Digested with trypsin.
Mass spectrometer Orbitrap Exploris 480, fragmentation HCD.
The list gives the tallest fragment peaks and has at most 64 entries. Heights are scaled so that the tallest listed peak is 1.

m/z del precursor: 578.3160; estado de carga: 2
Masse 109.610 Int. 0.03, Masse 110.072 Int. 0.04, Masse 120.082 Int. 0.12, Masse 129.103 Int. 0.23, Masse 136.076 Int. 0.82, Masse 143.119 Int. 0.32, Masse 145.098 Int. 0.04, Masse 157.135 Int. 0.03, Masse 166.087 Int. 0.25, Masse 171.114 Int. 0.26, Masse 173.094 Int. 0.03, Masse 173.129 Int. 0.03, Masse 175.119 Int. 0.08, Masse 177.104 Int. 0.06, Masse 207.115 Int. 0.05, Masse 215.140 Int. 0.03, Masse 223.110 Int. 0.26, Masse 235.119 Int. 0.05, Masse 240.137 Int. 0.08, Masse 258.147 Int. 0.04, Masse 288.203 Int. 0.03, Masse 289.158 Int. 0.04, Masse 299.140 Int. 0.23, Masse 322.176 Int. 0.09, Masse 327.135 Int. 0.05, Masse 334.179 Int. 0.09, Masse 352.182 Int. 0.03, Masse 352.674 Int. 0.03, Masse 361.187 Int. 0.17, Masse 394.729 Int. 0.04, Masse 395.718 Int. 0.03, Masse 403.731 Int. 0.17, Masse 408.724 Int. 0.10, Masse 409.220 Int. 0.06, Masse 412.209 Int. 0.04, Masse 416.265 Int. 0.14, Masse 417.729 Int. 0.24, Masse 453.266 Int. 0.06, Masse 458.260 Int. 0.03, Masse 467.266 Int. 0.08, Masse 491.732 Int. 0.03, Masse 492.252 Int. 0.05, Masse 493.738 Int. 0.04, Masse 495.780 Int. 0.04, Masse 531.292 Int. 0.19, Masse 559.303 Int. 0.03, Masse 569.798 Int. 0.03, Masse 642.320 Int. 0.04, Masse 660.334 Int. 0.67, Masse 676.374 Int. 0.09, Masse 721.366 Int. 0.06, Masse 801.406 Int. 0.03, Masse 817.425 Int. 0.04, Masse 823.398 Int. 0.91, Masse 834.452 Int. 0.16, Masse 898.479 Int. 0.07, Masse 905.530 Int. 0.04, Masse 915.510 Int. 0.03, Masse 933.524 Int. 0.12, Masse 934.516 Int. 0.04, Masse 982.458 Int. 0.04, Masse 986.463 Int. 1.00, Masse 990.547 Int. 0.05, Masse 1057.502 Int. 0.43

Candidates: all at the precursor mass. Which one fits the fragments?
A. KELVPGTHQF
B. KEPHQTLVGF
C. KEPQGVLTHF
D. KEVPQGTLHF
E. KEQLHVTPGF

Result: B, KEPHQTLVGF.

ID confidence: high
Fragment assignments: 110.072 is H immonium, 120.082 is F immonium, 166.087 is y1, 223.110 is y2, 240.137 is b2-H2O, 258.147 is b2, 322.176 is y3, 352.182 is b6-H2O²⁺, 352.674 is b6-NH3²⁺, 361.187 is b6²⁺, 408.724 is b7-H2O²⁺, 409.220 is b7-NH3²⁺, 417.729 is b7²⁺, 458.260 is b8-H2O²⁺, 467.266 is b8²⁺, 492.252 is b4, 495.780 is b9²⁺, 569.798 is precursor-NH3²⁺, 721.366 is b6, 817.425 is b7-NH3, 834.452 is b7, 898.479 is y8, 905.530 is a8, 915.510 is b8-H2O, 933.524 is b8, 990.547 is b9